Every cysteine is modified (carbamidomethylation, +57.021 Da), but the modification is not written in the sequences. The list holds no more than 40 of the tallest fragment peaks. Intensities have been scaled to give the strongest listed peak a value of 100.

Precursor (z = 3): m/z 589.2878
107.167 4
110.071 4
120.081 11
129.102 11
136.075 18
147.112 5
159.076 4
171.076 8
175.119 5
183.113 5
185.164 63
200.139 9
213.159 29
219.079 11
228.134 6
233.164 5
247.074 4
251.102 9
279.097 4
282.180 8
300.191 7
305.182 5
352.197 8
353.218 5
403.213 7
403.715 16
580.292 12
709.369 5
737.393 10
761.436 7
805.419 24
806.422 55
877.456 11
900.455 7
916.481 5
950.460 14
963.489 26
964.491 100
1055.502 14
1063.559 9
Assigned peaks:
y1 147.112
y8 1055.502
b2 247.074
y1-H2O 129.102
a2 219.079
immonium H 110.071
immonium F 120.081
immonium Y 136.075
Putative IDs: {"DMITHIPFDEEKYK": "about even"}

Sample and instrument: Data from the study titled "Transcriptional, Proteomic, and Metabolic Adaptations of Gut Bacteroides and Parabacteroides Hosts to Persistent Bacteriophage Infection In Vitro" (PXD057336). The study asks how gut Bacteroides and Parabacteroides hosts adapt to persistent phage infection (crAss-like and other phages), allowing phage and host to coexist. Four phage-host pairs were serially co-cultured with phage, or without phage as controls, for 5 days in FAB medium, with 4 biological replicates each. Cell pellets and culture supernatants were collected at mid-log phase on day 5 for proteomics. The proteins had been digested by trypsin. Mass spectrometer Orbitrap Exploris 480, fragmentation HCD.